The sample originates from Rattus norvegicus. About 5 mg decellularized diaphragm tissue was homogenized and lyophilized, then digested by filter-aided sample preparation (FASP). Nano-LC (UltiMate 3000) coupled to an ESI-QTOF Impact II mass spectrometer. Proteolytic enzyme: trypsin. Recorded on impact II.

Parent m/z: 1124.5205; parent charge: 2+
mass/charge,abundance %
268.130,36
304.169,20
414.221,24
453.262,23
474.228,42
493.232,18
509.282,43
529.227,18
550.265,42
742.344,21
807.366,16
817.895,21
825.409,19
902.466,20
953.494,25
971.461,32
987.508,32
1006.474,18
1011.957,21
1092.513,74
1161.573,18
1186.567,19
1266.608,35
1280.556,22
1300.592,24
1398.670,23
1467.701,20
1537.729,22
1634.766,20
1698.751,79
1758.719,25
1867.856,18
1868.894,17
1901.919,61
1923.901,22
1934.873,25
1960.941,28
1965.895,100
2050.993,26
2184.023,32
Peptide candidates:
- GPAGPP(+15.99)GPP(+15.99)GTSGPP(+15.99)GLQGM(+15.99)P(+15.99)GER (15%)
- GPAGPP(+15.99)GPP(+15.99)GTSGP(+15.99)P(+15.99)GLQGMP(+15.99)GER (10%)
- GPAGPP(+15.99)GP(+15.99)P(+15.99)GTSGPP(+15.99)GLQGMP(+15.99)GER (10%)
- none of these (65%)
The doubt is over which residue is modified.
Assignments for the leading candidate:
- y20, 1965.895
- y17, 1698.751
- precursor-CH4SO++, 1092.513
- b7, 550.265
- y4, 474.228
- int. GPP(+15.99), 268.130
- y13-CH4SO, 1266.608
- y21++, 1011.957
- b9-H2O, 742.344
- y17-CH4SO, 1634.766
- y11, 1186.567
- b6, 493.232